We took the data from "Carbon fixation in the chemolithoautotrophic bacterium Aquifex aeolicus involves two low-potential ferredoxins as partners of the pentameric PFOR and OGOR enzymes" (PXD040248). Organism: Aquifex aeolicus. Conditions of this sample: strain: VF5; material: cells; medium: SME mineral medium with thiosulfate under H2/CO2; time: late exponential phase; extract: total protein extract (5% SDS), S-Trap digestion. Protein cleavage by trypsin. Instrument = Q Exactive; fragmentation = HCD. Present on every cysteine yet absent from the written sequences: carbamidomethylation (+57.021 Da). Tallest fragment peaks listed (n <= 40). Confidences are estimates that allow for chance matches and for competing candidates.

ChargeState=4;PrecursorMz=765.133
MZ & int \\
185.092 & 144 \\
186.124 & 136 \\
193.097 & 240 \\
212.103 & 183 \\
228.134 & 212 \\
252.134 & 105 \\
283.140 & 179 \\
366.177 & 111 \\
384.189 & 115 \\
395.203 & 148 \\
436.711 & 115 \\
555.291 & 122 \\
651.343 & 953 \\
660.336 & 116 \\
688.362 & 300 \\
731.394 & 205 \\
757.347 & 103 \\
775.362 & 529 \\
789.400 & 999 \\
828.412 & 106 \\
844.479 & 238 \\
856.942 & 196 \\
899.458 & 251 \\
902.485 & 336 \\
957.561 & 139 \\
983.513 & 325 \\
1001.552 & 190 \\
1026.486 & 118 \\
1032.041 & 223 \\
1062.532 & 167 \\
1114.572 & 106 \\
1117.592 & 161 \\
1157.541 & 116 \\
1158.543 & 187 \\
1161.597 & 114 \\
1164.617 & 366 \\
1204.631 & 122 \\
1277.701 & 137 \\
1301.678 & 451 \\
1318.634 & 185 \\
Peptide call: GYPNATLYDPPGVGGTGYIYVLPHGDHVK, high, 90%
Modified residues: none; Calculated mass: 3056.5032 Da; Source protein: Formate dehydrogenase beta subunit (fdoH, O67147); Taxon: Aquifex aeolicus; Measured neutral mass: 3056.503 Da
Annotated peaks:
193.097  a2
252.134  internal PPG
283.140  internal PNA
384.189  internal PNAT
395.203  y7^2
555.291  y5
660.336  internal PNATLY
688.362  y20^3
789.400  y7
856.942  y16^2
902.485  y8
983.513  y19^2
1001.552  y9
1032.041  y20^2
1164.617  y10
1277.701  y11
Probably mixed in: INPSCLIEIDGGIK/2 at m/z 764.91, with b2 228.134, y7 731.394, y8 844.479, y9 957.561, y10 1117.592, y11 1204.631, y12 1301.678